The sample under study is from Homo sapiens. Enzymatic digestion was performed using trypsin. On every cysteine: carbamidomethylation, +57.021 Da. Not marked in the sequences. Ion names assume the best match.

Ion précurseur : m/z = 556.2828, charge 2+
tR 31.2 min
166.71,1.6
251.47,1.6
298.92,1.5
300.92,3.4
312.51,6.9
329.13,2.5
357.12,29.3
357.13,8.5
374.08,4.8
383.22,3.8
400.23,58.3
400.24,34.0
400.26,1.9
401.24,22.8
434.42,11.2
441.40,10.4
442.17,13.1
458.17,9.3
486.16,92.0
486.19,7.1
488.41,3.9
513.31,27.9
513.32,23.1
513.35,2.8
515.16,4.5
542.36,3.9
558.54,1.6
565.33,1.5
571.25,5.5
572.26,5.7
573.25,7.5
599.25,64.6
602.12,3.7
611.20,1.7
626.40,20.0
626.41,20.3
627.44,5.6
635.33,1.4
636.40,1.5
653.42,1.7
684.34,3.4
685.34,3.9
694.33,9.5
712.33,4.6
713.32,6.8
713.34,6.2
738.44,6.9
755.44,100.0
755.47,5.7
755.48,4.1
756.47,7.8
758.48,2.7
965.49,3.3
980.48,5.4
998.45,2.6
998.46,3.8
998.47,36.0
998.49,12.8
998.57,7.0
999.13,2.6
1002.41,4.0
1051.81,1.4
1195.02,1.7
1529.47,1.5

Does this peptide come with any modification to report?
Yes. Modification entry: phosphorylation on Y2.

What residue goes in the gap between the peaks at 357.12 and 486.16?
Gap 129.04: glutamate (E), residue mass 129.04.

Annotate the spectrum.
ion	m/z
y3	400.23
y4	513.31
y5	626.40
y6	755.44
y7	998.47
b2	357.12
b3	486.16
b4	599.25
b5	712.33
b5-H2O	694.33
a2	329.13
a3	458.17
a4	571.25
a5	684.34

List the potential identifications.
IY[Phospho]EILPQR, probability 99%

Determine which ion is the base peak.
m/z 755.44: y6, the last 6 residues (EILPQR), charge 1+.

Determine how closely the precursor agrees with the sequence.
The computed m/z is 556.2810; the error is therefore +3.2 ppm.